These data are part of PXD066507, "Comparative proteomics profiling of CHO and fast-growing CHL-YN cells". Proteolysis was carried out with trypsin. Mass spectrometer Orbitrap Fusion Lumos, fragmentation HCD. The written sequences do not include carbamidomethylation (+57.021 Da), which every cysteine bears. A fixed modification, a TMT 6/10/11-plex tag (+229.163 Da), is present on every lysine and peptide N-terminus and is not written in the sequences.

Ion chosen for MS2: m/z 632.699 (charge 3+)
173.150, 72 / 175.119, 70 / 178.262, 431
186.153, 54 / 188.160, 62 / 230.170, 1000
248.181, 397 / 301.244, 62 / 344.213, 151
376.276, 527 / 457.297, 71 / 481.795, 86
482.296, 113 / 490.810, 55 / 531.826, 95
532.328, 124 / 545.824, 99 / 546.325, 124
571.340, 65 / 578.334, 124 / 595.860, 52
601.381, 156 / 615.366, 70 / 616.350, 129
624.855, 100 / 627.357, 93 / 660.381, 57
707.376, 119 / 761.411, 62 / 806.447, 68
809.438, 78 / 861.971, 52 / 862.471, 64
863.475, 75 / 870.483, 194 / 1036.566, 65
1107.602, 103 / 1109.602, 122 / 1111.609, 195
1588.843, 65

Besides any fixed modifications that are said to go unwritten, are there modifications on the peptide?
None.

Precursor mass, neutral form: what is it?
Taking the proton mass 1.00728 off the m/z and then multiplying by 3 gives 1895.075 Da.

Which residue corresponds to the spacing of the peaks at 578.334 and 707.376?
The difference is 129.042, which corresponds to glutamate (E), residue mass 129.043.

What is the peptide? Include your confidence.
NKFNQVESDK, confident, 99%

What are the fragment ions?
  230.170 tag ion
  344.213 b1
  376.276 y1
  481.795 b4²⁺
  545.824 b5²⁺
  546.325 b5²⁺+i
  578.334 y3
  707.376 y4
  806.447 y5

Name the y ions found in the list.
y1, y3, y4 and y5.